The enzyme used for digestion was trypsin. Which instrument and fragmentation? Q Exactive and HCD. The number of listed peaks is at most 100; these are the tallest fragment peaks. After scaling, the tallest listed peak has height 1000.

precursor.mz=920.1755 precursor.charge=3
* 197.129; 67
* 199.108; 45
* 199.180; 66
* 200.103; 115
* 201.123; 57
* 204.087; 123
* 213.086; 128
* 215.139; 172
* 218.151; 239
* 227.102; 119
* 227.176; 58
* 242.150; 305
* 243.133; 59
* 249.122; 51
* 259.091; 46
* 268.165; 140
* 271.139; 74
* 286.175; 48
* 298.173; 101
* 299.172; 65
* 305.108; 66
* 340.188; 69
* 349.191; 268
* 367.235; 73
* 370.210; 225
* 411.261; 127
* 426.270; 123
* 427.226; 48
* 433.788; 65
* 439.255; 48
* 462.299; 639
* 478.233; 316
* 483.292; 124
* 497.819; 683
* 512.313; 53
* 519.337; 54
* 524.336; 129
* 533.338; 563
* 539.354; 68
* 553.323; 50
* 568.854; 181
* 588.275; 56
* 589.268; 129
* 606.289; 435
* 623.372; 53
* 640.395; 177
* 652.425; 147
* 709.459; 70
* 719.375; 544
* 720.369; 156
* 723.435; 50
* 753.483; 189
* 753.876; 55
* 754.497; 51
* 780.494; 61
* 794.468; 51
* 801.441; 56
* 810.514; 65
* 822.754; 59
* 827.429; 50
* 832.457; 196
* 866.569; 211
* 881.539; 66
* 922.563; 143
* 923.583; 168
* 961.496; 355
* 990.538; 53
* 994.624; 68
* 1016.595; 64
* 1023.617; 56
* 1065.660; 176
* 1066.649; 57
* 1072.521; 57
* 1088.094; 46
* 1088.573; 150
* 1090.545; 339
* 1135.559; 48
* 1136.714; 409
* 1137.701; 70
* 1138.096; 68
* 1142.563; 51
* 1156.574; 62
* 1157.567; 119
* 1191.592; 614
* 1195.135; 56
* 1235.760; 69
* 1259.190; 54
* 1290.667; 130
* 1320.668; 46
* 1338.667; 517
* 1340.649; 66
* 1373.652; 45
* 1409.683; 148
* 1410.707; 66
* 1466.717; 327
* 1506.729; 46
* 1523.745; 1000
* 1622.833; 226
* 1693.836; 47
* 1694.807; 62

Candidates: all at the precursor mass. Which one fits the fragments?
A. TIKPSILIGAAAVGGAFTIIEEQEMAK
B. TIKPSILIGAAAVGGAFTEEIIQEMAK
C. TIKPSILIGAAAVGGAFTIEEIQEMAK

B; TIKPSILIGAAAVGGAFTEEIIQEMAK. Matching the b and y ions to the spectrum gives 26 for A, 29 for B and 27 for C.

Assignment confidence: near certain
Assigned peaks: y14 = 1523.745, b10++ = 497.819, b9++ = 462.299, y10 = 1191.592, b11++ = 533.338, y6 = 719.375, y11 = 1338.667, y5 = 606.289, b12 = 1136.714, y8 = 961.496, y9 = 1090.545, y13 = 1466.717, y4 = 478.233, internal-IQ = 242.150, y3 = 349.191, y2 = 218.151, y15 = 1622.833, b8 = 866.569, y7 = 832.457, b7 = 753.483, b12++ = 568.854, b6 = 640.395, b11 = 1065.660, b2 = 215.139, b9 = 923.583, y12 = 1409.683, b11-H2O++ = 524.336, y5-NH3 = 589.268, internal-PSIL = 411.261, internal-IKPS = 426.270, internal-GAA = 200.103, internal-PSI = 298.173, internal-GAAA = 271.139, b13 = 1235.760, b10 = 994.624, b2-H2O = 197.129, internal-IL-CO = 199.180, b8++ = 433.788, internal-AAVG = 299.172, internal-EI = 243.133, internal-IL = 227.176, y2-NH3 = 201.123, y9-H2O = 1072.521, y5-H2O = 588.275, b6-NH3 = 623.372, internal-FT = 249.122, y16 = 1693.836, y11-H2O = 1320.668, y14-NH3 = 1506.729, internal-EE = 259.091